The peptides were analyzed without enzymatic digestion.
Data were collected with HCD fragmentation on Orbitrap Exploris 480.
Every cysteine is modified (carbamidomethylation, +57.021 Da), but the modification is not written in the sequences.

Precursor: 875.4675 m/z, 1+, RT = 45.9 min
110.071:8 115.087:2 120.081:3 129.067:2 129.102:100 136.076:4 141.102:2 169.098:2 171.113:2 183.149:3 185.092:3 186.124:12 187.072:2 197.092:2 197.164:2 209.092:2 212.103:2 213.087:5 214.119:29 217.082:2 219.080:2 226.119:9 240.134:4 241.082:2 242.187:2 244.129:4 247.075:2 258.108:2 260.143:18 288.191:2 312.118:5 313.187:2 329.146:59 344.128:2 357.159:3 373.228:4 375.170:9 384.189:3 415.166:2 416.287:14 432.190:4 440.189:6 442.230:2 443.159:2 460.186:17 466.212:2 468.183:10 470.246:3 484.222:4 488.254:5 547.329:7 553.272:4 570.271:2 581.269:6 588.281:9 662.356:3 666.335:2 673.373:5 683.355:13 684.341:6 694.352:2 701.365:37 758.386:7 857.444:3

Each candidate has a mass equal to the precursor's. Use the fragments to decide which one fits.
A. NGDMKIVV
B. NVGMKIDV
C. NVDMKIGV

The answer is C, NVDMKIGV.

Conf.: high, 99%
Peaks accounted for: 171.113 [int. IG], 186.124 [a2], 214.119 [b2], 219.080 [int. DM-28], 242.187 [int. KI], 247.075 [int. DM], 260.143 [int. MK], 288.191 [y3], 329.146 [b3], 373.228 [int. MKI], 375.170 [int. DMK], 416.287 [y4], 432.190 [a4], 443.159 [b4-17], 460.186 [b4], 488.254 [int. DMKI], 547.329 [y5], 570.271 [b5-18], 588.281 [b5], 662.356 [y6], 673.373 [a6], 683.355 [b6-18], 684.341 [b6-17], 701.365 [b6], 758.386 [b7]